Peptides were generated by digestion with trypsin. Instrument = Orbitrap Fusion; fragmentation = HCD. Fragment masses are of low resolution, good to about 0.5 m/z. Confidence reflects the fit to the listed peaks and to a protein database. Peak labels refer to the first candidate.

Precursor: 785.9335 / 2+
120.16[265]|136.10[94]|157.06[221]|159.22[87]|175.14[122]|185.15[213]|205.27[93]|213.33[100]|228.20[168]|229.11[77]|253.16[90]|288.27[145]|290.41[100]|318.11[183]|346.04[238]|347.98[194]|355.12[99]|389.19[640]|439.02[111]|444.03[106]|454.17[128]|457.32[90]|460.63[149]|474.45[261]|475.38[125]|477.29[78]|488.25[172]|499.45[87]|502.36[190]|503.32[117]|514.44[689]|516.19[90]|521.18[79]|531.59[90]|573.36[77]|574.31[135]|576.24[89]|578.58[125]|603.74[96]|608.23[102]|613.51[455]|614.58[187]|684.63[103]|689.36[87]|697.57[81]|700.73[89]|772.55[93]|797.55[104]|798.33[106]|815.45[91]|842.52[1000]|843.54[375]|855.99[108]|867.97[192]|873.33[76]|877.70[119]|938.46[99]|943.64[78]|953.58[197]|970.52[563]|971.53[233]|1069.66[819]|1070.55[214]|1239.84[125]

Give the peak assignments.
842.52 y8, 1069.66 y10, 514.44 y4, 389.19 b4, 970.52 y9, 613.51 y5, 120.16 imm(F), 474.45 a5, 971.53 y9 iso1, 1070.55 y10 iso1, 185.15 b2, 502.36 b5, 614.58 y5 iso1, 288.27 y2, 1239.84 y12, 175.14 y1, 573.36 a6

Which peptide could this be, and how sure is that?
ALFGIVQGGDVPELR, probability 0.99